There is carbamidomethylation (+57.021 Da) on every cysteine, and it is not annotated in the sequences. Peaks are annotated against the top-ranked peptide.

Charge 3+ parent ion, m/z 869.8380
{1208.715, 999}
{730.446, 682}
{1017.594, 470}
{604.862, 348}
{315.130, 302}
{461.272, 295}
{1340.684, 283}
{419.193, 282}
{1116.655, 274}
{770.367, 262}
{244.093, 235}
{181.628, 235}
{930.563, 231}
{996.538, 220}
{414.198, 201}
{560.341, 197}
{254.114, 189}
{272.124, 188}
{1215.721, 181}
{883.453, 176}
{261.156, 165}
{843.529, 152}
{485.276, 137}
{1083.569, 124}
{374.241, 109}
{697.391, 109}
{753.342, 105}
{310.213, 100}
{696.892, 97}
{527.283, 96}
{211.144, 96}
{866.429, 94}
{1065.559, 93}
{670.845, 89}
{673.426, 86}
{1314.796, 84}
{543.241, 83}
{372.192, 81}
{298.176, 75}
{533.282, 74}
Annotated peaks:
- PL internal, 211.144
- b2, 244.093
- y3, 261.156
- LSP internal, 298.176
- PLV internal, 310.213
- b3, 315.130
- y4, 374.241
- b4, 414.198
- y5, 461.272
- b5, 543.241
- y6, 560.341
- y7, 673.426
- y8, 730.446
- b7-17, 753.342
- b7, 770.367
- y9, 843.529
- b8-17, 866.429
- b8, 883.453
- y10, 930.563
- b9, 996.538
- y11, 1017.594
- b10-18, 1065.559
- b10, 1083.569
- y12, 1116.655
- y13, 1215.721
- y14, 1314.796
Best hit: DQAVENILLSPLVVVSSLGLVSLGGK, probability 0.99
PTMs: none | Explained intensity: 61% | Backbone bonds with an ion: 20 of 25 | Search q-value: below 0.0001 | Organism: Cricetulus griseus | Observed mass: 2606.492 Da

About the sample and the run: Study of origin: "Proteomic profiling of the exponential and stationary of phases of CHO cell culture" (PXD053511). Source organism: Cricetulus griseus. Sample details: strain: CHO-K1GS (non-antibody producing); material: cell pellet; medium: CD FortiCHO with 4 mM L-glutamine; treatment: cycloheximide before harvest; dose: 100 µg/ml for 5 min; time: 96 h (exponential phase). Digest: trypsin. The instrument in this experiment was Orbitrap Eclipse; ions were fragmented by HCD.